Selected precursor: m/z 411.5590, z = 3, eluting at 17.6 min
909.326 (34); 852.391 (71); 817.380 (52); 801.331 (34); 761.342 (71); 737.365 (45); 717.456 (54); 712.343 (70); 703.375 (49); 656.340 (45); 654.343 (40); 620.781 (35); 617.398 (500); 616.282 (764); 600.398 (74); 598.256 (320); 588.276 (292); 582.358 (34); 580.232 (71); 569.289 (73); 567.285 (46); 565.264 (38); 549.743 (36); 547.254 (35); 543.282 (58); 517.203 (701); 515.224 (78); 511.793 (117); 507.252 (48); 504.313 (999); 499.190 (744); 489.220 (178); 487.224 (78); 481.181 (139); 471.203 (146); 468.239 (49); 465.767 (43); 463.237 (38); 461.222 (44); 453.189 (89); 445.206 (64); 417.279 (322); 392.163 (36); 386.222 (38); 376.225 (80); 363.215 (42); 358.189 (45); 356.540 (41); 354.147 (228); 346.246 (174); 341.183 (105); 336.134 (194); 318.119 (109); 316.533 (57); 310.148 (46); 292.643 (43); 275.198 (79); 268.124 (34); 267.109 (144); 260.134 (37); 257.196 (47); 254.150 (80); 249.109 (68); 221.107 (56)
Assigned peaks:
| m/z | ion |
|---|---|
| 504.31 | y5 |
| 616.28 | b5 |
| 499.19 | b4-18 |
| 517.20 | b4 |
| 617.40 | y6 |
| 417.28 | y4 |
| 598.26 | b5-18 |
| 588.28 | a5 |
| 354.15 | b3 |
| 336.13 | b3-18 |
| 346.25 | y3 |
| 267.11 | b2 |
| 376.23 | int YVL |
| 257.20 | y2-18 |
Match: EHSYVLSAAKK [very strong]
Modified residues: none | Chemical formula: C55H89N15O17 | Calculated monoisotopic mass: 1231.6561 Da | Protein match: Zinc finger protein 185 (ZNF185, O15231) | Taxon: Homo sapiens | Observed mass: 1231.655 Da | Order not shown by the fragments: E1-H2, A9-K11

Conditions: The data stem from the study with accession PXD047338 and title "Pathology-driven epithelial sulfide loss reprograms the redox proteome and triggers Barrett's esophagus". The sample is from Homo sapiens. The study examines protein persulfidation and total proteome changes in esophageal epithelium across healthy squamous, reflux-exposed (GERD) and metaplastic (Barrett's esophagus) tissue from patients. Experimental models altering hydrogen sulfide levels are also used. Recorded for this sample: material: esophageal biopsy. Proteolytic enzyme: trypsin. These spectra were measured on timsTOF Pro 2.